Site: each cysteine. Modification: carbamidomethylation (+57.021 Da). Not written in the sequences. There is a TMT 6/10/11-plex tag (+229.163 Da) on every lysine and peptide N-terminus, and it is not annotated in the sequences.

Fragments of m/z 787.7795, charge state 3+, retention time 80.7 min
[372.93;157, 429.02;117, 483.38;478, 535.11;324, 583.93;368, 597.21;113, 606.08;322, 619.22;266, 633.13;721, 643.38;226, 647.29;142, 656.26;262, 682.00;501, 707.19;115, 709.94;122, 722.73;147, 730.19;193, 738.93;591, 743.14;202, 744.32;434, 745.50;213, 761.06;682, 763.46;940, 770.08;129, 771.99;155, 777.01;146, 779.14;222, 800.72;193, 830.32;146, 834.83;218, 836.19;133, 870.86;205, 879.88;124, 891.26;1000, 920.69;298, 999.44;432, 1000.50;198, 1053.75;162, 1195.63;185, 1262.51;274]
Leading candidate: LAS(ph)PMKPVPGTPPSSK - 0.99
Precursor error: +0.8 ppm; Matched intensity: 47%; Backbone bonds with an ion: 6 of 15; Organism: Homo sapiens
What each peak is:
y_4+ 647.29
y_5+ 744.32
y_5++ 372.93
y_8+ 999.44
y_10+ 1195.63
y_11++ 777.01
y_13++ 891.26
b_6++ 583.93
b_8++ 682.00
b_3-H3PO4+ 483.38
b_6-H3PO4++ 535.11
b_8-H3PO4++ 633.13
b_10-H3PO4++ 709.94
b_11-H2O++ 800.72
y_5+ 13C 745.50
y_8+ 13C 1000.50

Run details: This one is from Homo sapiens. Sample details: strain: HEK293T; material: cells; extract: phosphopeptide enrichment (Fe-NTA); fraction: 1. Enzyme used for proteolysis: trypsin. How were the spectra acquired? On Orbitrap Fusion Lumos, using CID. The fragment scans are low resolution (about ±0.5 m/z).